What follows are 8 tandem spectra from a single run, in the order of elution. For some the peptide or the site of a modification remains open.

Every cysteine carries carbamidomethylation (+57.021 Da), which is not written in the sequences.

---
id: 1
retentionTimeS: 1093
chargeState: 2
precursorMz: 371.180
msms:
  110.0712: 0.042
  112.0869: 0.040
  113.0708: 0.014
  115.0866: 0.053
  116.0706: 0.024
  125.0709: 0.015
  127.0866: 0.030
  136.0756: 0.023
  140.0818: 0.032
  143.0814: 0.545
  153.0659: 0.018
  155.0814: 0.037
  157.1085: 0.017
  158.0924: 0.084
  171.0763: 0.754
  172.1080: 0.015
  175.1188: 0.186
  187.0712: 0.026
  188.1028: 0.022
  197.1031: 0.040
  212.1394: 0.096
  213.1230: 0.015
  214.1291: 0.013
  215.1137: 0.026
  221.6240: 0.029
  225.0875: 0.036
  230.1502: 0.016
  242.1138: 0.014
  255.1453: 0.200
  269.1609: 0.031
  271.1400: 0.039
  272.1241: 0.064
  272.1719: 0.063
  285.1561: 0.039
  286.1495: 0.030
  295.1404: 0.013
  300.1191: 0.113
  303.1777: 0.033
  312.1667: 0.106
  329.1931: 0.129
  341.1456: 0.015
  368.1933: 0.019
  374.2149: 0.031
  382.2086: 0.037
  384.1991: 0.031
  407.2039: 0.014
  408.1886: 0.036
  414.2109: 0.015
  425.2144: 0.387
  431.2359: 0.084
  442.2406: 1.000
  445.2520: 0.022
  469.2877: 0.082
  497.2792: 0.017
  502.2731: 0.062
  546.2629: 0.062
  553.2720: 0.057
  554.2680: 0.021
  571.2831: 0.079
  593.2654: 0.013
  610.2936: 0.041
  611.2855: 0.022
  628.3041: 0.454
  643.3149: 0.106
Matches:
1. EGEPGPR, probability 80%
2. something else, probability 20%
Fragment matches: 175.1188: y1 | 272.1719: y2 | 329.1931: y3 | 187.0712: b2 | 157.1085: y1-H2O | 158.0924: y1-NH3 | 255.1453: y2-NH3 | 312.1667: y3-NH3 | 112.0869: imm. R-NH3

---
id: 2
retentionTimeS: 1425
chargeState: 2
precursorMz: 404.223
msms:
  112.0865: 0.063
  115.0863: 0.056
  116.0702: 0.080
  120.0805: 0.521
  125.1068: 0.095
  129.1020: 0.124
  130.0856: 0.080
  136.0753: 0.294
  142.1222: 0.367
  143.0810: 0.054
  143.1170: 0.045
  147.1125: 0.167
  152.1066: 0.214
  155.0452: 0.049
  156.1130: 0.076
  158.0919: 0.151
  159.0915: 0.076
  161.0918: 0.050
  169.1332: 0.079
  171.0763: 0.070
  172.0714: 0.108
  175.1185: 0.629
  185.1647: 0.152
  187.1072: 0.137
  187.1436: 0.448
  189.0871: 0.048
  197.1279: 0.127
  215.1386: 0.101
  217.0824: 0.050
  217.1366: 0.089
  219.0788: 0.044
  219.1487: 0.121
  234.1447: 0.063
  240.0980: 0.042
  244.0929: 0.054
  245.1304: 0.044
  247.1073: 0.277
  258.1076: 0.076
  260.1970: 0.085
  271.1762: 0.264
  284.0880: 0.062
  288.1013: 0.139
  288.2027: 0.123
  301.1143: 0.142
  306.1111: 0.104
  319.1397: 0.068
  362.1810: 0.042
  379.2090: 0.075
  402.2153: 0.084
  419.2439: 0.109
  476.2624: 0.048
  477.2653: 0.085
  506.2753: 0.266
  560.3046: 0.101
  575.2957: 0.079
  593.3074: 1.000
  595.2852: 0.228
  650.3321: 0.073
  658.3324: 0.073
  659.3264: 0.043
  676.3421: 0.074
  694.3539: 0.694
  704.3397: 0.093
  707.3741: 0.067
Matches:
1. LTSSMLR, probability 99%
Mods: none; Molecular formula: C33H62N10O11S; Explained intensity: 49%; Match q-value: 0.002; Organism: Mus musculus
Fragment matches: 175.1185: y1 | 288.2027: y2 | 419.2439: y3 | 506.2753: y4 | 593.3074: y5 | 694.3539: y6 | 215.1386: b2 | 158.0919: y1-NH3 | 271.1762: y2-NH3 | 402.2153: y3-NH3 | 245.1304: y4-NH3++ | 575.2957: y5-H2O | 676.3421: y6-H2O | 197.1279: b2-H2O | 187.1436: a2 | 161.0918: TS-CO internal | 171.0763: TS-H2O internal | 189.0871: TS internal | 219.0788: SM internal | 288.1013: SSM-H2O internal | 306.1111: SSM internal | 112.0865: imm. R-NH3

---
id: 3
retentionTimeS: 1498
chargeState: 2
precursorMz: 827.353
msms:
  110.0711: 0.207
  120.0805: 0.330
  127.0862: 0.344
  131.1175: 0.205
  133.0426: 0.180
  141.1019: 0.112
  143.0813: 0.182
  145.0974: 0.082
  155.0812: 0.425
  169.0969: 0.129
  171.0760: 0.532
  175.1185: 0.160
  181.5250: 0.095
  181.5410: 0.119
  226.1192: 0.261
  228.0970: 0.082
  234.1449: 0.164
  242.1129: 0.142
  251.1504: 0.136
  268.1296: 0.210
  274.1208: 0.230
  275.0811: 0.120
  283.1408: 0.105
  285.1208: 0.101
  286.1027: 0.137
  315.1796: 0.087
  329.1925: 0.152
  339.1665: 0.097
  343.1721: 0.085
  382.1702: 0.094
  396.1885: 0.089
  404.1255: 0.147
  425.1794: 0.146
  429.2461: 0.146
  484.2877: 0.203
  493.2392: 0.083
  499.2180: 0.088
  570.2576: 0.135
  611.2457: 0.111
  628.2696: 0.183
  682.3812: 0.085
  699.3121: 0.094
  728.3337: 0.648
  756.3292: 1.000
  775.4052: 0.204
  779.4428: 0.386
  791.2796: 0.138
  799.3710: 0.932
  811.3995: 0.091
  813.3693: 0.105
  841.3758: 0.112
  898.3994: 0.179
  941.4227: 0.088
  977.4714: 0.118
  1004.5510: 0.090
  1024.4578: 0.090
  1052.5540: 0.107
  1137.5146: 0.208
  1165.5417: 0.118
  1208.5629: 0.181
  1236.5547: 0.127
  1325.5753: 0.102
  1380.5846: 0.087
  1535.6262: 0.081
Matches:
1. LCNECSDGSFHLSK, probability 90%
Mods: only the fixed ones; Molecular formula: C67H104N20O25S2; Explained intensity: 16%; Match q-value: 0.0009; Organism: Mus musculus
Fragment matches: 234.1449: y2 | 484.2877: y4 | 775.4052: y7 | 977.4714: y9 | 1137.5146: y10 | 1380.5846: y12 | 274.1208: b2 | 110.0711: imm. H | 120.0805: imm. F | 133.0426: imm. C(cam)

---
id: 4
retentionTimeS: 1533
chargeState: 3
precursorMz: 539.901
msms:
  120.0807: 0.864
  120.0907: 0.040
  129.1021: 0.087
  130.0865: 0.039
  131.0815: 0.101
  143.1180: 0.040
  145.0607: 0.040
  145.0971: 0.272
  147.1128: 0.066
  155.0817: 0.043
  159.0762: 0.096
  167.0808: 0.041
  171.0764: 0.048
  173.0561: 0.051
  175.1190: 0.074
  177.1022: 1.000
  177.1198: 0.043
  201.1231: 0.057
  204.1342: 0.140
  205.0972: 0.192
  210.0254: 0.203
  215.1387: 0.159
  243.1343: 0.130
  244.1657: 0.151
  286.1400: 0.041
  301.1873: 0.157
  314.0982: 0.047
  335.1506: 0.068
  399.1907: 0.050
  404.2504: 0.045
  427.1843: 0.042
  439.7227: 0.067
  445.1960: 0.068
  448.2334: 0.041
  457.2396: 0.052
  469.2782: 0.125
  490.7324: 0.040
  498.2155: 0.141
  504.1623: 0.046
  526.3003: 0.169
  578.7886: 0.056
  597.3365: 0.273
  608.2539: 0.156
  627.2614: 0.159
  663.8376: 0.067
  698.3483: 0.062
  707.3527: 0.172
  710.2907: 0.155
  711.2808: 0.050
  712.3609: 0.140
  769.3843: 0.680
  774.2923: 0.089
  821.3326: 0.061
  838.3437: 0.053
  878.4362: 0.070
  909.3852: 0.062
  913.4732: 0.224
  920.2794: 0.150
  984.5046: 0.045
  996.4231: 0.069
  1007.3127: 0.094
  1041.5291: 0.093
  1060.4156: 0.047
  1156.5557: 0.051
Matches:
1. LESDISAQM(ox)EYCR, probability 90%
Mods: oxidation on M9; Molecular formula: C65H104N18O26S2; Explained intensity: 16%; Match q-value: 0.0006; Organism: Mus musculus
Fragment matches: 175.1190: y1 | 335.1506: y2 | 498.2155: y3 | 627.2614: y4 | 774.2923: y5 | 1060.4156: y8 | 243.1343: b2 | 445.1960: b4 | 710.2907: y5-CH4SO | 909.3852: y7-CH4SO | 996.4231: y8-CH4SO | 427.1843: b4-H2O | 698.3483: b7-H2O | 215.1387: a2

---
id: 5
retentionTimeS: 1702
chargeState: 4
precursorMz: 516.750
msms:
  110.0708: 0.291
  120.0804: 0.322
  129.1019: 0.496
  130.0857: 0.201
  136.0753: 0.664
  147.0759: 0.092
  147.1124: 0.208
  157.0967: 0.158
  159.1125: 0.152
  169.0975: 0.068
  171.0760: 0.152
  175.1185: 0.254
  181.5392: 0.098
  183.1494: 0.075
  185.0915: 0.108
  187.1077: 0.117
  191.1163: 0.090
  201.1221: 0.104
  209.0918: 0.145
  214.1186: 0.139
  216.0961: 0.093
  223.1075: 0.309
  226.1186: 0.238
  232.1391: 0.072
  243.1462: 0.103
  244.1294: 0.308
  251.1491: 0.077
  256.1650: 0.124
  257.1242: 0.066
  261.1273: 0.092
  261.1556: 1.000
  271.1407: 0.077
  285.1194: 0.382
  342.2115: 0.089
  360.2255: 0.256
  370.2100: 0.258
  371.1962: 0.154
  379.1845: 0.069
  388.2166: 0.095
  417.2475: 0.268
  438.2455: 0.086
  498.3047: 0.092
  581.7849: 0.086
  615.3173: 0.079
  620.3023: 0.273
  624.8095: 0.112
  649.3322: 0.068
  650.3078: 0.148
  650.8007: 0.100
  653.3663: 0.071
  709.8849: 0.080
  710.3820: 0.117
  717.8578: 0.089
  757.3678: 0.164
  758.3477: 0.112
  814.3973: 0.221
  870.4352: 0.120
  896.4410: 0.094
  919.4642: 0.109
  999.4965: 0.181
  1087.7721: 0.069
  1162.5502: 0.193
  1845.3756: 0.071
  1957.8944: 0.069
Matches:
1. VSSYGGTLHYELHSETQR, probability 99%
Mods: none; Molecular formula: C89H134N26O31; Explained intensity: 28%; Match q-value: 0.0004; Organism: Mus musculus
Fragment matches: 175.1185: y1 | 620.3023: y5 | 757.3678: y6 | 379.1845: y6++ | 870.4352: y7 | 999.4965: y8 | 1162.5502: y9 | 581.7849: y9++ | 650.3078: y10++ | 814.3973: y14++ | 187.1077: b2 | 169.0975: b2-H2O | 159.1125: a2 | 110.0708: imm. H | 136.0753: imm. Y

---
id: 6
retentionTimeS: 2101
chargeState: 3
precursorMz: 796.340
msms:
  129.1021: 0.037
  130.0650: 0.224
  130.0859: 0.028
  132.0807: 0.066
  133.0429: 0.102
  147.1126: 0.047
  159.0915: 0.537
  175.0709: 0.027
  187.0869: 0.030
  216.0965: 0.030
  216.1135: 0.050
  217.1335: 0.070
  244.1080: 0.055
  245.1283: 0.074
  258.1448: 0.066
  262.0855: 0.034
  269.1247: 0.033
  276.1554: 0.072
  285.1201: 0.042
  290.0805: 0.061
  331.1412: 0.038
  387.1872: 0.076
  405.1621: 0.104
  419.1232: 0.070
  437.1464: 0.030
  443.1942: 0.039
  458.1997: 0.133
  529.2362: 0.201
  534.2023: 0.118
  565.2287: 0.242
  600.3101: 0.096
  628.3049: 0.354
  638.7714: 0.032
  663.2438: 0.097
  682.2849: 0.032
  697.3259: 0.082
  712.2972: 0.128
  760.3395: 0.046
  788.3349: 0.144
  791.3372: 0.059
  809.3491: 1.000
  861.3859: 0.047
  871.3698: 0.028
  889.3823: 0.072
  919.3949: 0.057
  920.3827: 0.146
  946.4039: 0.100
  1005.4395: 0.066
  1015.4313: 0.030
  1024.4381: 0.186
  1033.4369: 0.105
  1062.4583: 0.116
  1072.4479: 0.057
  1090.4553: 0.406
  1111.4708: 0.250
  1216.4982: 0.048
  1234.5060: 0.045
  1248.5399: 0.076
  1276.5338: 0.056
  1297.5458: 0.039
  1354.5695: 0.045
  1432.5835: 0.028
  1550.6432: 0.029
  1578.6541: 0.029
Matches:
1. ERGDAVCTGSGWSSQPFCEEK, probability 99%
Mods: only the fixed ones; Molecular formula: C98H147N29O37S2; Explained intensity: 90%; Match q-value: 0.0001; Organism: Mus musculus
Fragment matches: 147.1126: y1 | 276.1554: y2 | 565.2287: y4 | 712.2972: y5 | 809.3491: y6 | 1024.4381: y8 | 1111.4708: y9 | 1297.5458: y10 | 1354.5695: y11 | 458.1997: b4 | 529.2362: b5 | 628.3049: b6 | 788.3349: b7 | 889.3823: b8 | 946.4039: b9 | 1033.4369: b10 | 1090.4553: b11 | 1276.5338: b12 | 638.7714: b12++ | 682.2849: b13++ | 1578.6541: b15 | 129.1021: y1-H2O | 130.0859: y1-NH3 | 258.1448: y2-H2O | 387.1872: y3-H2O | 791.3372: y6-H2O | 919.3949: y7-H2O | 920.3827: y7-NH3 | 269.1247: b2-NH3 | 871.3698: b8-H2O | 1015.4313: b10-H2O | 1072.4479: b11-H2O | 1432.5835: b14-H2O | 600.3101: a6 | 760.3395: a7 | 861.3859: a8 | 1005.4395: a10 | 1062.4583: a11 | 1248.5399: a12 | 175.0709: SS internal | 216.0965: SQ internal | 216.1135: GW-CO internal | 217.1335: PF-CO internal | 244.1080: GW internal | 245.1283: PF internal | 262.0855: CT internal | 290.0805: CE internal | 331.1412: AVC internal | 419.1232: CEE internal | 437.1464: FCE internal | 534.2023: PFCE internal | 663.2438: PFCEE internal | 133.0429: imm. C(cam) | 159.0915: imm. W

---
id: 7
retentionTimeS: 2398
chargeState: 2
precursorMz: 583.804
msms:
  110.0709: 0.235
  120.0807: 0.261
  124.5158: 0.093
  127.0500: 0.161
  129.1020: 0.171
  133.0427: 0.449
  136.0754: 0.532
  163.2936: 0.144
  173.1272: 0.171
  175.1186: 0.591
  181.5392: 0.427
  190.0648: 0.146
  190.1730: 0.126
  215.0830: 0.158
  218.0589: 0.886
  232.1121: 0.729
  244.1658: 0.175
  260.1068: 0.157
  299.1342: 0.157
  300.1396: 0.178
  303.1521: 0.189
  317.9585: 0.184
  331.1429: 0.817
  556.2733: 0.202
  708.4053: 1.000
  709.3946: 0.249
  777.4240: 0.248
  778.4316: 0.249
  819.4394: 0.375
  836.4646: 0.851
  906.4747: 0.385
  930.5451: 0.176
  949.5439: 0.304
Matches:
1. CGLQGSYILR, probability 90%
Mods: only the fixed ones; Molecular formula: C50H83N15O15S; Explained intensity: 53%; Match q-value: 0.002; Organism: Mus musculus
Fragment matches: 175.1186: y1 | 708.4053: y6 | 836.4646: y7 | 949.5439: y8 | 218.0589: b2 | 331.1429: b3 | 819.4394: y7-NH3 | 133.0427: a1 | 190.0648: a2 | 136.0754: imm. Y

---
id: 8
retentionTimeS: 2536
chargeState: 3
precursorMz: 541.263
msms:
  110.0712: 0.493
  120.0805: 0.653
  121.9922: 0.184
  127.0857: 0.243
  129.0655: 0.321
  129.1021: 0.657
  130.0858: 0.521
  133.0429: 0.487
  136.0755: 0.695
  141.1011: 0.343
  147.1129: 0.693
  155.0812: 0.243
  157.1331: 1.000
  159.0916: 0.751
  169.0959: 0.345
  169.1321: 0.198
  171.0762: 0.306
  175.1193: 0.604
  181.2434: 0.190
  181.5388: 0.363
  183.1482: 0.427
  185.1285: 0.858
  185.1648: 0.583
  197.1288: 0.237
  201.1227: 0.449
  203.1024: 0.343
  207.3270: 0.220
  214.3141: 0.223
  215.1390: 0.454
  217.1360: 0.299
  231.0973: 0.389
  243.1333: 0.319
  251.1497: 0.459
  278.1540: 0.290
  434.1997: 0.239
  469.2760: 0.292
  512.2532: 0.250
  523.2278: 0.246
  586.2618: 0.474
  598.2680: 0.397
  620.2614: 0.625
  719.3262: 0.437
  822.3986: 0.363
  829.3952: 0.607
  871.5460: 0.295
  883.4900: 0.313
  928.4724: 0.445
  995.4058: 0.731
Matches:
1. IALESLGHCEYAMK, probability 90%
Mods: only the fixed ones; Molecular formula: C70H112N18O22S2; Explained intensity: 37%; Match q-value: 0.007; Organism: Mus musculus
Fragment matches: 147.1129: y1 | 278.1540: y2 | 512.2532: y4 | 995.4058: y8 | 598.2680: y10++ | 719.3262: y12++ | 185.1285: b2 | 129.1021: y1-H2O | 130.0858: y1-NH3 | 157.1331: a2 | 110.0712: imm. H | 133.0429: imm. C(cam) | 136.0755: imm. Y

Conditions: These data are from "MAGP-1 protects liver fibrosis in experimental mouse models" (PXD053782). Taxon: Mus musculus. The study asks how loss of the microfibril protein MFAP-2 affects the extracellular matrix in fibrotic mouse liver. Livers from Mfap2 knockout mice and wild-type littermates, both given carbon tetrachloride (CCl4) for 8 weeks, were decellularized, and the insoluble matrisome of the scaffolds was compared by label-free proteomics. Sample conditions: material: liver extracellular matrix scaffold; genotype: wild type (Mfap2+/+ littermate); treatment: carbon tetrachloride (CCl4) injection; time: 8 weeks of CCl4; extract: decellularized insoluble matrix, in-solution digest. Proteins were subjected to digestion with trypsin. Instrument: LTQ Orbitrap Elite, HCD.